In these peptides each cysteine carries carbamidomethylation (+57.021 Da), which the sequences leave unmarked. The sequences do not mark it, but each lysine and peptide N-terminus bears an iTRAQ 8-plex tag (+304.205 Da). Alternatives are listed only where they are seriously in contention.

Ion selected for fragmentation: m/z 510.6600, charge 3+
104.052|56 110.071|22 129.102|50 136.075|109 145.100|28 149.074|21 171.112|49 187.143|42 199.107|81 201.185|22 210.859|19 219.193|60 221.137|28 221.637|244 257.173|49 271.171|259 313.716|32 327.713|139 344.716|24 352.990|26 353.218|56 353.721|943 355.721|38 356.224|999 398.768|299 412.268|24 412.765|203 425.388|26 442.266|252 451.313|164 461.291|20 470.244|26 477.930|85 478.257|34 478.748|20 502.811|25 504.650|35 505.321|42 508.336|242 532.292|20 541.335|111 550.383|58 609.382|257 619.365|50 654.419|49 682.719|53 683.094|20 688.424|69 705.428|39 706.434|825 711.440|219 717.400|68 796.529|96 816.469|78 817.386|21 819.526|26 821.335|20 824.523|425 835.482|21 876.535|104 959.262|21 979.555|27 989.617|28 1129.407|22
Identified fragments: 451.313 y1, 508.336 y2, 609.382 y3, 706.434 y4, 353.721 y4++, 876.535 y6, 989.617 y7, 442.266 b1, 221.637 b1++, 541.335 b2, 271.171 b2++, 654.419 b3, 327.713 b3++, 711.440 b4, 356.224 b4++, 824.523 b5, 412.765 b5++, 461.291 b6++, 688.424 y4-H2O, 344.716 y4-H2O++, 502.811 b7-H2O++, 796.529 a5, 504.650 precursor-H2O+++, 171.112 internal LG, 199.107 internal PT, 110.071 imm. H
Best candidate: HVLGLPTGK [0.99]
Mods: only the fixed ones; Chemical formula: C56[13C]14H120N18[15N]2O17; Explained intensity: 77%; Bonds covered: 8 of 8; Measured neutral mass: 1528.958 Da; Order not fixed by the main ion series: none

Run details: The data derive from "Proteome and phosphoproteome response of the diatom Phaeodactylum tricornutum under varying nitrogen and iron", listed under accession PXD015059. This one is from Phaeodactylum tricornutum. Sample details: material: cells; fraction: fraction 2. Instrument = LTQ Orbitrap Velos.